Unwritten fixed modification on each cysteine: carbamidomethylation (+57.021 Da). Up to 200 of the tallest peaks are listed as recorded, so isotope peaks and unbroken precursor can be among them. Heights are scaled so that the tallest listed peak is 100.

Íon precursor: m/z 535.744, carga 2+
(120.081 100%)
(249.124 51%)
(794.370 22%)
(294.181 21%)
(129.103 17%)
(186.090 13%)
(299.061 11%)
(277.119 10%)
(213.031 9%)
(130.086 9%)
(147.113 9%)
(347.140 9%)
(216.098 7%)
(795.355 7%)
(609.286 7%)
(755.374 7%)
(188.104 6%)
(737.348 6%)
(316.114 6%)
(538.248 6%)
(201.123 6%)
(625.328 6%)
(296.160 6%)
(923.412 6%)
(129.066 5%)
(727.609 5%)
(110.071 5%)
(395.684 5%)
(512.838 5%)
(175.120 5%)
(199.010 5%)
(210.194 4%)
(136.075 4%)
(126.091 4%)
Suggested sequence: FEGGAAEDFK (prob. 99%)
Calculated monoisotopic mass: 1069.4716 Da
Bonds covered: 7 of 9
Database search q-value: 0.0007
Species: Acinetobacter junii
Neutral mass: 1069.473 Da
Stretches of unproven order: G4-A5, E7-D8
Peak identities: 120.08 = imm F, 249.12 = a2, 794.37 = y8, 294.18 = y2, 129.10 = y1-H2O, 277.12 = b2, 130.09 = y1-NH3, 147.11 = y1, 609.29 = y5, 737.35 = y7, 316.11 = internal AED, 538.25 = y4, 923.41 = y9, 129.07 = internal GA

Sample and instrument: The protease used was trypsin. Instrument of acquisition: Q Exactive HF.